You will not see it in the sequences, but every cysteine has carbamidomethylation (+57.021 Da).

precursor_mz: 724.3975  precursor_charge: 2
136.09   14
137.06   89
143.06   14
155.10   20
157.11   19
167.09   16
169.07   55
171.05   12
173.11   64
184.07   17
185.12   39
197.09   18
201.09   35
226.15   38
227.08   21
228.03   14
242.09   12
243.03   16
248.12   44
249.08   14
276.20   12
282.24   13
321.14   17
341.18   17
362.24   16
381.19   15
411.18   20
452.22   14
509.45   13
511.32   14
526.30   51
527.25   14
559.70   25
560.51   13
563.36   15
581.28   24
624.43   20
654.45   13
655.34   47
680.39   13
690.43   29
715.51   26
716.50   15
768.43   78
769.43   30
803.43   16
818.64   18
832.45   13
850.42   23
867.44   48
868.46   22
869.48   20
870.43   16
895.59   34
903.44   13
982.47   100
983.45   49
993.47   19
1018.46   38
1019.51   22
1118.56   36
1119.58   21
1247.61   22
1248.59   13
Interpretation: SLEK(+8)DVLEGGNLR(+10)
Assignment confidence: very high
Monoisotopic mass: 1446.7797 Da
Precursor mass error: +0.5 ppm
Bonds covered: 8 of 12
From protein: Protein Smaug homolog 2 (SAMD4B, Q5PRF9)
Measured neutral mass: 1446.780 Da
Labelled peaks:
136.09   14 = unassigned
137.06   89 = unassigned
143.06   14 = unassigned
155.10   20 = unassigned
157.11   19 = unassigned
167.09   16 = y1-H2O
169.07   55 = unassigned
171.05   12 = unassigned
173.11   64 = a2
184.07   17 = unassigned
185.12   39 = y1
197.09   18 = unassigned
201.09   35 = b2
226.15   38 = unassigned
227.08   21 = unassigned
228.03   14 = unassigned
242.09   12 = unassigned
243.03   16 = unassigned
248.12   44 = unassigned
249.08   14 = unassigned
276.20   12 = unassigned
282.24   13 = unassigned
321.14   17 = unassigned
341.18   17 = unassigned
362.24   16 = unassigned
381.19   15 = unassigned
411.18   20 = unassigned
452.22   14 = y4-NH3
509.45   13 = unassigned
511.32   14 = unassigned
526.30   51 = y5
527.25   14 = y5 13C
559.70   25 = y10^2
560.51   13 = unassigned
563.36   15 = b5-H2O
581.28   24 = b5
624.43   20 = y11^2
654.45   13 = unassigned
655.34   47 = y6
680.39   13 = b6
690.43   29 = unassigned
715.51   26 = parent-H2O^2
716.50   15 = unassigned
768.43   78 = y7
769.43   30 = y7 13C
803.43   16 = unassigned
818.64   18 = unassigned
832.45   13 = unassigned
850.42   23 = y8-NH3
867.44   48 = y8
868.46   22 = y8 13C
869.48   20 = unassigned
870.43   16 = unassigned
895.59   34 = unassigned
903.44   13 = unassigned
982.47   100 = y9
983.45   49 = y9 13C
993.47   19 = unassigned
1018.46   38 = b10-H2O
1019.51   22 = unassigned
1118.56   36 = y10
1119.58   21 = y10 13C
1247.61   22 = y11
1248.59   13 = y11 13C

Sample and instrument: The sample was obtained from Homo sapiens. Recorded on Orbitrap Fusion. Fragments were measured at unit resolution, so match them within 0.5 m/z.